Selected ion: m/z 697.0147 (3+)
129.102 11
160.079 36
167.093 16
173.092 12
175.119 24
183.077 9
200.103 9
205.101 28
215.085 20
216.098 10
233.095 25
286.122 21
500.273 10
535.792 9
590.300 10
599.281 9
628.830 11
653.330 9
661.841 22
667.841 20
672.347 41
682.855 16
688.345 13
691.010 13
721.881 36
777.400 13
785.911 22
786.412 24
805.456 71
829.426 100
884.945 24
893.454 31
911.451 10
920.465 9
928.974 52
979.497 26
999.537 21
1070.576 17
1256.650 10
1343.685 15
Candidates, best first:
1. MTAQSQVSWAH(cam)PEYIKR (90%)
Chemical formula: C92H141N27O27S; Calculated mass: 2088.0211 Da; Error: +0.6 ppm; Matched intensity: 81%; Bond coverage: 12 of 16; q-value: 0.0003; Source protein: Zinc finger protein sdc-3 (sdc-3, P34706); Organism: Caenorhabditis elegans
Fragment assignments: [(829.426, "y13²⁺"), (805.456, "y6"), (928.974, "y15²⁺"), (672.347, "y10²⁺"), (721.881, "y11²⁺"), (893.454, "y14²⁺"), (205.101, "a2"), (979.497, "y16²⁺"), (233.095, "b2"), (884.945, "y14-NH3²⁺"), (786.412, "y12²⁺ isotope"), (175.119, "y1"), (785.911, "y12²⁺"), (999.537, "y7"), (286.122, "b3-H2O"), (215.085, "b2-H2O"), (1070.576, "y8"), (1343.685, "y10"), (691.010, "parent-H2O³⁺"), (777.400, "y12-NH3²⁺"), (173.092, "TA internal"), (628.830, "y9²⁺"), (216.098, "QS internal"), (1256.650, "y9"), (500.273, "y7²⁺"), (200.103, "AQ internal"), (653.330, "y16³⁺"), (920.465, "y15-NH3²⁺"), (535.792, "y8²⁺")]

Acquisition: The material is from Caenorhabditis elegans. Sample conditions: treatment: BS3 cross-linking; dose: 0.5 mM BS3; extract: in-gel trypsin digest of cross-linked bands. The digestion used trypsin. Measurements were performed with Orbitrap Ascend as the instrument.